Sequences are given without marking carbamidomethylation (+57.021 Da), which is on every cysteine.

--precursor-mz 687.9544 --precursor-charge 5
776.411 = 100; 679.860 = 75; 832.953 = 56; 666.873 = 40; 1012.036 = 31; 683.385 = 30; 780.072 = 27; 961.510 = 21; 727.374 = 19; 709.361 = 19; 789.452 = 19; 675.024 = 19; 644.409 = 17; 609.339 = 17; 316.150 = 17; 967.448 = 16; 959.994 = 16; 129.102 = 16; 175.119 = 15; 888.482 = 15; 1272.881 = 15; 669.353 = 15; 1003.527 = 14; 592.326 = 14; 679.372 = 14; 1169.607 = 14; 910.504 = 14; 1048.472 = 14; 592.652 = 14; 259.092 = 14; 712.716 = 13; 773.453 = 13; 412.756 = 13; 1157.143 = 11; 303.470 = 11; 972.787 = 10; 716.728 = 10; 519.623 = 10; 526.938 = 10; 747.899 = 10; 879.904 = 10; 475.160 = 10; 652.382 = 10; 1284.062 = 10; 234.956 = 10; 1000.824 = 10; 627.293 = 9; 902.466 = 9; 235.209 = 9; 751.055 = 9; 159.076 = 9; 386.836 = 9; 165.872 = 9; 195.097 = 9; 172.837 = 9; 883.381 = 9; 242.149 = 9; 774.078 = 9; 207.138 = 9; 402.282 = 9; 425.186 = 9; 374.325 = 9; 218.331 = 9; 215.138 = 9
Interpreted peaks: 175.119 y1 +R, 402.282 y3 +KV, 644.409 y5 +LE, 773.453 y6 +E, 910.504 y7 +H, 683.385 y12++, 747.899 y13++ +E, 776.411 y14++ +G, 832.953 y15++ +L, 961.510 y17++ +EQ, 1012.036 y18++ +T, 675.024 y18+++, 712.716 y19+++ +L, 751.055 y20+++ +D, 1169.607 y21++ +S, 780.072 y21+++, 727.374 b6, 888.482 y16-NH3++, 1003.527 y18-NH3++, 709.361 b6-H2O, 967.448 b8-H2O, 215.138 internal LT, 242.149 internal LQ, 259.092 internal EE, 316.150 internal ISD
Peptide matches:
- ENKNLQEEISDLTEQLGEGGKNVHELEKVR (near certain)
Chemical formula: C144H239N43O54
Bond coverage: 15 of 29
Protein: Myosin-6 (MYH6, P13533)
Location: 1503-1532
Protein's organism: Homo sapiens
Observed mass: 3434.736 Da
Order not shown by the fragments: E1-Q6, E7-I9, E14-Q15, G19-V23, L26-E27, K28-V29

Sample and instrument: Sampled organism(s): Homo sapiens. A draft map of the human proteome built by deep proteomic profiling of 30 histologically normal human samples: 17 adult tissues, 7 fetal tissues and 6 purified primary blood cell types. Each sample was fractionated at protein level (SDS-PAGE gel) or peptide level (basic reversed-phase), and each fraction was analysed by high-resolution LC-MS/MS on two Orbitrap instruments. Conditions of this sample: clinical group: histologically normal; time: fetal; material: heart; extract: basic reversed-phase peptide fractionation; method: basic reversed-phase fractionation, LTQ Orbitrap Elite; fraction: 18. Digestion was done with trypsin. Precursor fragmentation: HCD.